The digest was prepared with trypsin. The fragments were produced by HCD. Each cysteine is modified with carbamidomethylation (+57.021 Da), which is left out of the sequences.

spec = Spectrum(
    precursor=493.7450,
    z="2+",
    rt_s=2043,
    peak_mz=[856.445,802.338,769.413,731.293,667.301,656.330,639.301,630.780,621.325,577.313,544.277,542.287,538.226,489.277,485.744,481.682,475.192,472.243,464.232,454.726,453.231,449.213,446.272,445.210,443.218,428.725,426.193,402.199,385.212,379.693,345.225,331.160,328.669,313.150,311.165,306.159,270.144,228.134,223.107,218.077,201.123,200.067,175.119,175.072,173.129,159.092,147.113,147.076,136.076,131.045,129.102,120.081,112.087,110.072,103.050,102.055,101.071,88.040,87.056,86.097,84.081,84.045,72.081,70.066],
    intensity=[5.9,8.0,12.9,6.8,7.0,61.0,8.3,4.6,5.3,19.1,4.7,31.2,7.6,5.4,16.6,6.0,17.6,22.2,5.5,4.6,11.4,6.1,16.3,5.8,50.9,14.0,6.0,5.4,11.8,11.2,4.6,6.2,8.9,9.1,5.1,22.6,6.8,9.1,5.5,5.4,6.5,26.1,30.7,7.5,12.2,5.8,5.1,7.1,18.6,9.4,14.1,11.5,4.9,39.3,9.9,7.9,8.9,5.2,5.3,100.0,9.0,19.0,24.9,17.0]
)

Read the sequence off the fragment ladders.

The 2+ precursor at m/z 493.7450 corresponds to a neutral mass of 985.475 Da.

y fragments, read from the C-terminus, starting with one water and one proton (19.018):
y1 175.119: +156.101 = R
y2 306.159: +131.040 = M
y3 443.218: +137.059 = H
y4 542.287: +99.069 = V
y5 656.330: +114.043 = N
y6 769.413: +113.083 = L/I
y7 856.445: +87.032 = S
Taking the last y ion from MH+ leaves 130.04 = S with the terminal +43.01

For the b series, read from the N-terminus and start from a proton (1.007):
b1 131.045: +130.038 = S with the terminal +43.01
b2 218.077: +87.032 = S
b3 331.160: +113.083 = L/I
b5 544.277: +213.117 = maybe G + R, or N + V; order not shown
MH+ minus water minus the last b ion: 424.20 = a gap (residues unknown)

Match: (carb)-SSLNVHMR, calculated mass 985.476 Da. Caveat: nothing in these steps tells L from I.

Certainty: 99%
Identified fragments: {"L/I immonium": 86.097, "y5+": 656.330, "y3+": 443.218, "H immonium": 110.072, "y4+": 542.287, "y1+": 175.119, "b2-H2O+": 200.067, "V immonium": 72.081, "y2+": 306.159, "y7++": 428.725, "y6+": 769.413, "SL-CO internal": 173.129, "y6++": 385.212, "a1+": 103.050, "b1+": 131.045, "b3-H2O+": 313.150, "LN internal": 228.134, "y5++": 328.669, "y5-NH3+": 639.301, "SL internal": 201.123, "b3+": 331.160, "y3-NH3+": 426.193, "y7+": 856.445, "b2+": 218.077, "N immonium": 87.056, "R-NH3 immonium": 112.087, "b5+": 544.277}